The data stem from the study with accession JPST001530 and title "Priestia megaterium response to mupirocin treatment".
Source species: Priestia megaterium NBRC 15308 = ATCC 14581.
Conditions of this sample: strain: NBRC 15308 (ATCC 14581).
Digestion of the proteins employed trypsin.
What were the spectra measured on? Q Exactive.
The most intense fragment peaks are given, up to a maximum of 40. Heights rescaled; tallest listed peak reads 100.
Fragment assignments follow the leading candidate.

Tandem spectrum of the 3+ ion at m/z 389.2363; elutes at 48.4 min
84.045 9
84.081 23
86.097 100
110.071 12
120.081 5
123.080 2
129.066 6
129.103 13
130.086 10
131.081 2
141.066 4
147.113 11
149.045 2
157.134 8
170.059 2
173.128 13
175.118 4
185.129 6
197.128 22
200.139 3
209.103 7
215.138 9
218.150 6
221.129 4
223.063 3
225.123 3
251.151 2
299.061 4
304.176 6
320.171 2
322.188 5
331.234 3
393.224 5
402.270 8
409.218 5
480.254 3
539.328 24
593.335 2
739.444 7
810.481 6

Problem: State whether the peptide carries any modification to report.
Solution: No modifications to list.

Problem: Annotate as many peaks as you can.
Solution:
147.113	y(1)
218.150	y(2)
331.234	y(3)
402.270	y(4)
539.328	y(5)
739.444	y(7)
810.481	y(8)
129.103	y(1)-H2O
130.086	y(1)-NH3
200.139	y(2)-H2O
225.123	b(2)-H2O
215.138	a(2)
157.134	int(LA-CO)
185.129	int(LA)
209.103	int(HA)
251.151	int(IH)
322.188	int(IHA)
393.224	int(HAIA)
409.218	int(ASIH)
84.045	immonium E-H2O
84.081	immonium K-NH3
86.097	immonium L/I
110.071	immonium H

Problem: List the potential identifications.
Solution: ELLASIHAIAK
P(correct): 99%